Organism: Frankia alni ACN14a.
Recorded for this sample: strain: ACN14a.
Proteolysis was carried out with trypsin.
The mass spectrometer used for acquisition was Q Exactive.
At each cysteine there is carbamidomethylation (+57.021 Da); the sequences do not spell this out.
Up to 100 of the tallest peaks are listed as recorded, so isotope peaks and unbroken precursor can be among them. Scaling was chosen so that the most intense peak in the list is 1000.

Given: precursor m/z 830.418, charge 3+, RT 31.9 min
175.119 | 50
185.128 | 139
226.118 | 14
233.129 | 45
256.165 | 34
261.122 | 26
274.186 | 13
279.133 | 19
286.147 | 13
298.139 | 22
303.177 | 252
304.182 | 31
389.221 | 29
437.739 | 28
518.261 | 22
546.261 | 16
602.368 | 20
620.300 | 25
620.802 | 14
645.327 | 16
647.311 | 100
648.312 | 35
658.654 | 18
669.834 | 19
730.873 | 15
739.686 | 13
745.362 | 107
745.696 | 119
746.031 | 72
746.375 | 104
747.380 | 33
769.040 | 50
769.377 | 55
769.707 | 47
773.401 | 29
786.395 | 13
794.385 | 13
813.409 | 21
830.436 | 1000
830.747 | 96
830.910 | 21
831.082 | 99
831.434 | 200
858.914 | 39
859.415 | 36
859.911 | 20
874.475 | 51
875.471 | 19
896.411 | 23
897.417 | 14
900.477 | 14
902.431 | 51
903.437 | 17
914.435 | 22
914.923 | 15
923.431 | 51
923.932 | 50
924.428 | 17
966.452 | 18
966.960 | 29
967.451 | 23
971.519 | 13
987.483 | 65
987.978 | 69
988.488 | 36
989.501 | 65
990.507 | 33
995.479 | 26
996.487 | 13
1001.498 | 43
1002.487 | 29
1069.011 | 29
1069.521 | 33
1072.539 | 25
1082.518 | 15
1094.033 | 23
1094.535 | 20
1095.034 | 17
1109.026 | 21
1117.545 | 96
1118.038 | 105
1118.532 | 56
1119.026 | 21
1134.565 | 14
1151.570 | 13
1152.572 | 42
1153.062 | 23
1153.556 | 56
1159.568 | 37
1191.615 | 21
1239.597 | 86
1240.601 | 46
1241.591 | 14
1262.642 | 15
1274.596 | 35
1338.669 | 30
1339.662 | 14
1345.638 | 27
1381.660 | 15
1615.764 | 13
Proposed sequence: ALAPYKEGTGYVSYDKVTQDQR (prob. 0.99)
Molecular formula: C110H169N29O37; Protein: Lipoprotein (FRAAL1402, Q0RQW2); Location: 275-296; Neutral mass: 2488.232 Da; Residues the ladder does not order: A1-L2, G8-Y11, Q19-D20
Fragment matches: y1 at 175.119, b2 at 185.128, internal-PY-28 at 233.129, b3 at 256.165, internal-PY at 261.122, y2-17 at 286.147, y2 at 303.177, y2 iso1 at 304.182, internal-PYK at 389.221, y7(2+) at 437.739, internal-PYKE at 518.261, y4 at 546.261, y10(2+) at 620.300, y10(2+) iso1 at 620.802, y5 at 647.311, y5 iso1 at 648.312, y11(2+) at 669.834, y19(3+) at 745.362, y19(3+) iso1 at 745.696, y19(3+) iso2 at 746.031, y6 at 746.375, y6 iso1 at 747.380, y20(3+) at 769.040, y20(3+) iso1 at 769.377, y20(3+) iso2 at 769.707, b8-17 at 813.409, y15(2+) at 858.914, y15(2+) iso1 at 859.415, y15(2+) iso2 at 859.911, y7 at 874.475, y7 iso1 at 875.471, y16-18(2+) at 914.435, y16-17(2+) at 914.923, y16(2+) at 923.431, y16(2+) iso1 at 923.932, y16(2+) iso2 at 924.428, y17(2+) at 987.483, y17(2+) iso1 at 987.978, y17(2+) iso2 at 988.488, y8 at 989.501, y8 iso1 at 990.507, y18(2+) at 1069.011, y18(2+) iso1 at 1069.521, b20(2+) at 1094.033, b20(2+) iso1 at 1094.535, b20(2+) iso2 at 1095.034, y19-17(2+) at 1109.026, y19(2+) at 1117.545, y19(2+) iso1 at 1118.038, y19(2+) iso2 at 1118.532, y19(2+) iso3 at 1119.026, b11 at 1151.570, y9 at 1152.572, y10 at 1239.597, y10 iso1 at 1240.601, y11 at 1338.669, y11 iso1 at 1339.662, b15 at 1615.764